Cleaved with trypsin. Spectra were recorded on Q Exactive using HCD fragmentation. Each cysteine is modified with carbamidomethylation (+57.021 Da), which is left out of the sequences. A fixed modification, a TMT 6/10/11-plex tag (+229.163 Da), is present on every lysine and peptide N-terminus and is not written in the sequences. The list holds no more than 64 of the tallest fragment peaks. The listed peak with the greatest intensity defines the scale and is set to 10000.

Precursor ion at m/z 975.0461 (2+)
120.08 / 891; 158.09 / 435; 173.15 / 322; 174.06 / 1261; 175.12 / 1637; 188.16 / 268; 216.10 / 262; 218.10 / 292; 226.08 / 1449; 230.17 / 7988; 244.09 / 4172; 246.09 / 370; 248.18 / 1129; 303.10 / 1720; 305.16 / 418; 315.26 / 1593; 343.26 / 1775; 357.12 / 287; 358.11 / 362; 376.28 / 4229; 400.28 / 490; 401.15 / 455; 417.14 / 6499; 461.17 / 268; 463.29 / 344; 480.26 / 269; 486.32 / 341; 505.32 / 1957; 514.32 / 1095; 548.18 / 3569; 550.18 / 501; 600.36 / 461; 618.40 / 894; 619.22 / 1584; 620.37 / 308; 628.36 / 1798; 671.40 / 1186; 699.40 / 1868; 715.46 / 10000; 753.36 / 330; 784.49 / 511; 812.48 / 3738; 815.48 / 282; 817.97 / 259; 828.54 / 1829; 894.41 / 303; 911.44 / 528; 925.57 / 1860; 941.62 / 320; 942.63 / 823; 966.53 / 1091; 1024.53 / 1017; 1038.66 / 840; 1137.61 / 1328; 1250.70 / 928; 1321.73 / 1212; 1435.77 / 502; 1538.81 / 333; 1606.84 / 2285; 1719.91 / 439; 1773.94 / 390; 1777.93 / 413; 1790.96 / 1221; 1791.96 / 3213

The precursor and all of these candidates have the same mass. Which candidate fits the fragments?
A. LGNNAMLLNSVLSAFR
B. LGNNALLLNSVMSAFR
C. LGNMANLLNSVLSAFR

Candidate B, LGNNALLLNSVMSAFR.

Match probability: 0.99
Fragment assignments: 120.08 F immonium; 158.09 y1-NH3; 175.12 y1; 230.17 whole tag; 305.16 y2-NH3; 315.26 a1; 343.26 b1; 400.28 b2; 480.26 y4; 486.32 a3; 514.32 b3; 600.36 a4; 628.36 b4; 671.40 a5; 699.40 b5; 784.49 a6; 812.48 b6; 894.41 y8-NH3; 911.44 y8; 925.57 b7; 966.53 prec-NH3^2; 1024.53 y9; 1038.66 b8; 1137.61 y10; 1250.70 y11; 1321.73 y12; 1435.77 y13; 1606.84 y15